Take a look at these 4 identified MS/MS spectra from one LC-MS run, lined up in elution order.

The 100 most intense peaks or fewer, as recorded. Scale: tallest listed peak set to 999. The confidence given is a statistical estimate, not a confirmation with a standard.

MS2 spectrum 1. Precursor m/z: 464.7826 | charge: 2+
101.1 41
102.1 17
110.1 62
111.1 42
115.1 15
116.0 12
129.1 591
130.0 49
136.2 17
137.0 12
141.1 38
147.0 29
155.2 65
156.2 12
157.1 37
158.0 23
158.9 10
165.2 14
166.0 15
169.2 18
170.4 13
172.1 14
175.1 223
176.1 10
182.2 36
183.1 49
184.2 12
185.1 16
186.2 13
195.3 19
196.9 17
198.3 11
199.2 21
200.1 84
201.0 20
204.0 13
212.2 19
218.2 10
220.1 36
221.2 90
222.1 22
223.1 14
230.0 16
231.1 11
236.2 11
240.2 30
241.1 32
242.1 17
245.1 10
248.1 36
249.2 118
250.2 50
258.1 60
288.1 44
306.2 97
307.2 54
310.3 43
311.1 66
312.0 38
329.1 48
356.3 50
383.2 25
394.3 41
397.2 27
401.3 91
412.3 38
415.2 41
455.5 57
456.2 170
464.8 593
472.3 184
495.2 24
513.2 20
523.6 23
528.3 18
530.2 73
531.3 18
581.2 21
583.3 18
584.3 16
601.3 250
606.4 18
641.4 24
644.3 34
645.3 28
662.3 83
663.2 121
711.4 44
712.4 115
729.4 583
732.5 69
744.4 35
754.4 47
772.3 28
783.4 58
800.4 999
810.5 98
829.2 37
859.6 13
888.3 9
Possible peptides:
1. KAQEALIR [confident, 99%]
Precursor mass error: +0.5 ppm
Annotation: [(101.1, "a(1)+"), (157.1, "y(1)-H2O+"), (175.1, "y(1)+"), (182.2, "b(2)-H2O+"), (183.1, "b(2)-NH3+"), (200.1, "b(2)+"), (288.1, "y(2)+"), (310.3, "b(3)-H2O+"), (311.1, "b(3)-NH3+"), (383.2, "y(3)-H2O+"), (401.3, "y(3)+"), (472.3, "y(4)+"), (601.3, "y(5)+"), (641.4, "b(6)+"), (711.4, "y(6)-H2O+"), (712.4, "y(6)-NH3+"), (729.4, "y(6)+"), (754.4, "b(7)+"), (783.4, "y(7)-NH3+"), (800.4, "y(7)+")]

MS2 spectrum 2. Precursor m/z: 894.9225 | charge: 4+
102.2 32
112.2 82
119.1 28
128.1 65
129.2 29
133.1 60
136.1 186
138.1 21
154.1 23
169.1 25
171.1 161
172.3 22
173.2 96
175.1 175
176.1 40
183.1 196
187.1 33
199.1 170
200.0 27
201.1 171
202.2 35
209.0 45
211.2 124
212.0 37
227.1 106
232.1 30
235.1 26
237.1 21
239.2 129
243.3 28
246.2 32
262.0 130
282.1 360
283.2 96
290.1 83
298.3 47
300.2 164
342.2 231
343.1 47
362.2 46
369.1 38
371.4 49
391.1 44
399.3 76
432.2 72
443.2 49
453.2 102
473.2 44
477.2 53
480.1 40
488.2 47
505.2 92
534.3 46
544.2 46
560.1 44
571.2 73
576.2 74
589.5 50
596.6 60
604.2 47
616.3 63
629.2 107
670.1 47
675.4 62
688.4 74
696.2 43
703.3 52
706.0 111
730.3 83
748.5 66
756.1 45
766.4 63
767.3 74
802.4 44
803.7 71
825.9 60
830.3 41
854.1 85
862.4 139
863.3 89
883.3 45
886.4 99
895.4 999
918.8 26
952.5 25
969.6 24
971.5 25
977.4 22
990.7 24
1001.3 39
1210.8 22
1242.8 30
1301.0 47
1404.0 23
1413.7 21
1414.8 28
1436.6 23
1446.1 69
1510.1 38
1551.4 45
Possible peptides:
1. VTVVC(cam)EPEDYVVVSTEM(ox)QSSESKDTSLETRR [confident, 99%]
Precursor mass error: +0.0 ppm
Annotation: [(136.1, "Y immonium"), (173.2, "a(2)+"), (175.1, "y(1)+"), (183.1, "b(2)-H2O+"), (201.1, "b(2)+"), (282.1, "b(3)-H2O+"), (300.2, "b(3)+"), (399.3, "b(4)+"), (432.2, "y(3)+"), (688.4, "b(6)+"), (748.5, "y(13)++"), (767.3, "b(7)-H2O+"), (862.4, "y(7)+"), (863.3, "y(7)+ isotope"), (886.4, "y(15)++ or a(8)+"), (1301.0, "b(23)++"), (1510.1, "y(26)++")]

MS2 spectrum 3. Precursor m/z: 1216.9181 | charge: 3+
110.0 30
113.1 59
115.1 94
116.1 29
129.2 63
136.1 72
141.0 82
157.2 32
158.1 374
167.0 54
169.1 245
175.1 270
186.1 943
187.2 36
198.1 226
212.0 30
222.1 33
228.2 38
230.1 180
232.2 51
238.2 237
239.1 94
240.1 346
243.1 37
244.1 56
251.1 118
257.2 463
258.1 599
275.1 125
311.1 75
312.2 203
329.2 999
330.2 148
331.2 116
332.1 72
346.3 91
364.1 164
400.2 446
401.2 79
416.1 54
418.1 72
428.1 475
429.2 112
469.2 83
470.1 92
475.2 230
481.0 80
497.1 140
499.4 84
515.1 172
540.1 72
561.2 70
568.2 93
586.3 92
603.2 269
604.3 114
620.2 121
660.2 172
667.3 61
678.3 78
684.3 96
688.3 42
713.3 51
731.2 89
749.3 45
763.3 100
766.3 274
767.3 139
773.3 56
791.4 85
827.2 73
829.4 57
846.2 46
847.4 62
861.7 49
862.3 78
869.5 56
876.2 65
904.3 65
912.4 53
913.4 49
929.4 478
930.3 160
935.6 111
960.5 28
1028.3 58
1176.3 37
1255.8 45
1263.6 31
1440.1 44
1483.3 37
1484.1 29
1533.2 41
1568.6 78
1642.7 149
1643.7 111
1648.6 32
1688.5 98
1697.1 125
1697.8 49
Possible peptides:
1. NAAPC(cam)AVSYLLFDQNDKVMQQNLVYYQYHR [confident, 98%]
Precursor mass error: +1.0 ppm
Annotation: [(110.0, "H immonium"), (136.1, "Y immonium"), (158.1, "a(2)+"), (169.1, "b(2)-NH3+"), (175.1, "y(1)+"), (186.1, "b(2)+"), (238.2, "y(3)++"), (240.1, "b(3)-NH3+"), (257.2, "b(3)+"), (312.2, "y(2)+"), (475.2, "y(3)+"), (497.1, "b(5)-NH3+"), (568.2, "b(6)-NH3+"), (586.3, "y(4)-NH3+"), (603.2, "y(4)+"), (604.3, "y(4)+ isotope"), (667.3, "b(7)-NH3+"), (684.3, "b(7)+"), (749.3, "y(5)-NH3+"), (766.3, "y(5)+"), (767.3, "y(5)+ isotope"), (912.4, "y(6)-NH3+"), (929.4, "y(6)+"), (930.3, "y(6)+ isotope"), (935.6, "y(14)++"), (1028.3, "y(7)+"), (1255.8, "y(9)+"), (1483.3, "y(23)++"), (1568.6, "y(25)++"), (1642.7, "y(12)+"), (1643.7, "y(12)+ isotope"), (1697.1, "y(27)++")]

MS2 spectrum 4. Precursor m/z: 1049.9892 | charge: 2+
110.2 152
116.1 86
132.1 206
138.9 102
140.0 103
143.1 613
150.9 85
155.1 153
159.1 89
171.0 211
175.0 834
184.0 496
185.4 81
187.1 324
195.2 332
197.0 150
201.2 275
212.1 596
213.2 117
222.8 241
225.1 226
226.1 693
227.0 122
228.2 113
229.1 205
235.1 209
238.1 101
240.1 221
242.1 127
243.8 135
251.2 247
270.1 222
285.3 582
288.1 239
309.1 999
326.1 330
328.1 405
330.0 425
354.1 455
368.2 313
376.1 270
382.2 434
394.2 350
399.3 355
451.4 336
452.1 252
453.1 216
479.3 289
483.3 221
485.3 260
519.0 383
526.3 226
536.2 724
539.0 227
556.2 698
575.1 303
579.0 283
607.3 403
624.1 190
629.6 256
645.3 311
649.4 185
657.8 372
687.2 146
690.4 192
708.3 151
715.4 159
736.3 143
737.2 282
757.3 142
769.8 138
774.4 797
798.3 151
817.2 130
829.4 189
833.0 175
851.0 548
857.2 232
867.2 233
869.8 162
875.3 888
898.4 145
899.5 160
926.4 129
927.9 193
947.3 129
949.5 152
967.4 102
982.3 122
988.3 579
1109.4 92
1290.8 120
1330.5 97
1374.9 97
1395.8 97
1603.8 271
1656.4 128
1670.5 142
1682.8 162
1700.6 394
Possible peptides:
1. GINNPGATWAELTSMYSMR [confident, 99%]
Precursor mass error: +1.3 ppm
Annotation: [(143.1, "a(2)+"), (159.1, "W immonium"), (171.0, "b(2)+"), (175.0, "y(1)+"), (285.3, "b(3)+"), (288.1, "y(2)-H2O+"), (376.1, "y(3)-NH3+"), (382.2, "b(4)-NH3+"), (399.3, "b(4)+"), (479.3, "b(5)-NH3+"), (536.2, "b(6)-NH3+"), (556.2, "y(4)+"), (607.3, "b(7)-NH3+"), (624.1, "b(7)+"), (687.2, "y(5)+"), (708.3, "b(8)-NH3+"), (757.3, "y(6)-NH3+"), (774.4, "y(6)+"), (851.0, "y(15)++"), (875.3, "y(7)+"), (982.3, "b(10)+"), (988.3, "y(8)+"), (1603.8, "y(14)+"), (1682.8, "y(15)-H2O+"), (1700.6, "y(15)+")]

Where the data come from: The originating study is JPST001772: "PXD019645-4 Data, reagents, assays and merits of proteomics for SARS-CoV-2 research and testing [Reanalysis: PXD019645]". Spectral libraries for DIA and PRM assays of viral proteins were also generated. For digestion, trypsin was used. Instrument used: Orbitrap Fusion Lumos. Fragment m/z values are accurate only to about 0.5.